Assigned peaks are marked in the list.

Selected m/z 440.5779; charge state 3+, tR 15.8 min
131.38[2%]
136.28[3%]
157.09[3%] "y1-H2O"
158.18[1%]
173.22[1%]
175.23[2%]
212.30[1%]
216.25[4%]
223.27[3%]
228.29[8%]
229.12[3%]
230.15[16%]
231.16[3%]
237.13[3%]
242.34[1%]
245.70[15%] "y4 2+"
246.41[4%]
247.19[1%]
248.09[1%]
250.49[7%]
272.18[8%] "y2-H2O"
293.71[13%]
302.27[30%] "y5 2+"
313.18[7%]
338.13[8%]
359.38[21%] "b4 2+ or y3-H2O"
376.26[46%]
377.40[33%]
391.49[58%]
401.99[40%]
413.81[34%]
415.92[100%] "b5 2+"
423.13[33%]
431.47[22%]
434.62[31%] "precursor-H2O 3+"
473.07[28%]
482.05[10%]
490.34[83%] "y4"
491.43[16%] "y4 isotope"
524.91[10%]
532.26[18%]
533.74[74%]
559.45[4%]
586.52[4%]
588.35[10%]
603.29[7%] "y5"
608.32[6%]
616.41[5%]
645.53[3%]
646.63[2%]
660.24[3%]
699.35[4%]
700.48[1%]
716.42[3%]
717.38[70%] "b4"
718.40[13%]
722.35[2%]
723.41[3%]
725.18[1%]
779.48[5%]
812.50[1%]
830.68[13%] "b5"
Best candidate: [+229.1629]-MLQDLLSDR - highly likely, 85% or [+229.1629]-NDEELNK[+229.1629] - less likely, 5%
More than one peptide fits the precursor and some of the fragments.
Modifications: a TMT 6/10/11-plex tag on the N-terminus
Formula: C53[13C]4H99N14[15N]O18S
Theoretical neutral mass: 1318.7118 Da
Mass error: +0.1 ppm
Bond coverage: 2 of 8
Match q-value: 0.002
Source protein: Myomegalin (PDE4DIP, Q5VU43)
Order not shown by the fragments: M1-D4, L6-R9

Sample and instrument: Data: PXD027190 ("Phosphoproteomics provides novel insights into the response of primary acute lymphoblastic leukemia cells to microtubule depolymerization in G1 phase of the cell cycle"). Taxon: Homo sapiens. The study asks which protein expression and phosphorylation changes follow microtubule depolymerization by vincristine in G1-phase primary acute lymphoblastic leukemia cells. Elutriated G1 cells were treated with vehicle or vincristine for 12 h, with or without palbociclib pretreatment to block death induction, in biological triplicate and measured by TMT-multiplexed phosphoproteomics and total proteomics. Experimental condition: strain: ALL-5 primary acute lymphoblastic leukemia cells; material: cells (G1 phase, elutriated); health: acute lymphoblastic leukemia; medium: Iscove's Modified Dulbecco's Medium with supplements; extract: phosphopeptide enriched (TiO2 and Fe-NTA). The peptides result from digestion with trypsin. Mass spectrometer: Orbitrap Fusion Lumos. Fragments were measured at unit resolution, so match them within 0.5 m/z.